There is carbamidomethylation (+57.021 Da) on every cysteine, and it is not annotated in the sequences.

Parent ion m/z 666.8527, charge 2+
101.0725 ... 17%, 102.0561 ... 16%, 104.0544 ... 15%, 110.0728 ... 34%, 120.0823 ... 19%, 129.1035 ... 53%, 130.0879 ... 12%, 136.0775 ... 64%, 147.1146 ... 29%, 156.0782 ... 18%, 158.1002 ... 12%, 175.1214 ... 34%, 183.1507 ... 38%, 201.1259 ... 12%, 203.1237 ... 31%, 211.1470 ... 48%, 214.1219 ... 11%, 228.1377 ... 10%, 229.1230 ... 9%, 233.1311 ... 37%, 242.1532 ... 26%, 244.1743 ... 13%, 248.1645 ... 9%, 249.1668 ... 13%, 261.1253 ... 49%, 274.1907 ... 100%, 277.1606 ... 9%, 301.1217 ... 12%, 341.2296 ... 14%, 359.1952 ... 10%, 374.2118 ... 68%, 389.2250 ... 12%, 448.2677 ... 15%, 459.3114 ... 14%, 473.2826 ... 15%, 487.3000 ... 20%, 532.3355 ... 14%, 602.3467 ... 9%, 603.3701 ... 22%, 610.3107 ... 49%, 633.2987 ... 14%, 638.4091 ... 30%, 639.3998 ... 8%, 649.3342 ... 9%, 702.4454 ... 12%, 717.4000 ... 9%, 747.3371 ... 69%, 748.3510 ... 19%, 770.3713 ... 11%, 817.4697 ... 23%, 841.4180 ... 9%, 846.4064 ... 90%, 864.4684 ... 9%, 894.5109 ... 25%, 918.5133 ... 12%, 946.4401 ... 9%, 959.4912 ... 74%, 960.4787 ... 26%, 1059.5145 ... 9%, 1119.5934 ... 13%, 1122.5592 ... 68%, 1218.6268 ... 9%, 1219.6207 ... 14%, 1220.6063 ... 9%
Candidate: LPYLVNEDDVR [99%]
Molecular formula: C59H93N15O20; Monoisotopic mass: 1331.6721 Da; Error: +14.0 ppm; Matched intensity: 56%; Bond coverage: 8 of 10; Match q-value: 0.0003; Taxon: Homo sapiens; Precursor neutral mass: 1331.691 Da; Stretches of unproven order: E7-D9
Explained peaks:
mz,ion
175.1214,y1 +R
274.1907,y2 +V
633.2987,y5 +EDD
747.3371,y6 +N
846.4064,y7 +V
959.4912,y8 +L
1122.5592,y9 +Y
1219.6207,y10 +P
610.3107,y10²⁺
211.1470,b2 +LP
374.2118,b3 +Y
487.3000,b4 +L
1059.5145,b9
183.1507,a2
214.1219,VN internal
233.1311,PY-CO internal
261.1253,PY internal
277.1606,YL internal
473.2826,PYLV internal
102.0561,imm. E
136.0775,imm. Y

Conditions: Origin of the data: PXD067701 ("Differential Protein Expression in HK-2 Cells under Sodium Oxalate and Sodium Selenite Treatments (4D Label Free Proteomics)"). In terms of species, the sample is from Homo sapiens. Recorded for this sample: strain: HK-2; material: cells. Enzymatic digestion was performed using trypsin. Peptides were fragmented with HCD and the spectra were recorded on Q Exactive.